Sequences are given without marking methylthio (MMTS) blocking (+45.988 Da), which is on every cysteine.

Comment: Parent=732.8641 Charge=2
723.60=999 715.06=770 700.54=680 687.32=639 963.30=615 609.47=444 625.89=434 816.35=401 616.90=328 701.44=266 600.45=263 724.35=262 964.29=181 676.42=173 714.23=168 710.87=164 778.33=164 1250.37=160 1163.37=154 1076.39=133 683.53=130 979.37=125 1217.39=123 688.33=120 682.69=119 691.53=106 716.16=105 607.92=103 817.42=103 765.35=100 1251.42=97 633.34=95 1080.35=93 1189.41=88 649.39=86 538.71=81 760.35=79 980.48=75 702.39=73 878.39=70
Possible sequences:
#1 ITSSLM(+15.99)EPNTVEK 99%
PTMs: oxidation on M6
Mass error: -2.8 ppm
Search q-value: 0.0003
Protein match: Proteasome subunit alpha type (BEMITA_LOCUS10551, A0A9P0AHK7)
Protein positions: 54-66
Taxon: Bemisia tabaci
Residues the ladder does not order: P8-V11, E12-K13
Ions assigned:
y9++ 538.71
y11++ 625.89
b6+ 649.39
y12++ 676.42
y6+ 687.32
y6+ iso1 688.33
precursor-H2O++ 723.60
b7-H2O+ 760.35
b7+ 778.33
y7+ 816.35
y7+ iso1 817.42
y8+ 963.30
y8+ iso1 964.29
y9+ 1076.39
y10+ 1163.37
b11+ 1189.41
y11+ 1250.37
y11+ iso1 1251.42

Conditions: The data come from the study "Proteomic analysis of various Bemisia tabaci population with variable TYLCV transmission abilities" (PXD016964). Species of origin: Bemisia tabaci. Sample conditions: material: whole adult insects; medium: cotton seedlings. The digestion used trypsin. Measured on LTQ Orbitrap Velos. Fragments were measured at unit resolution, so match them within 0.5 m/z.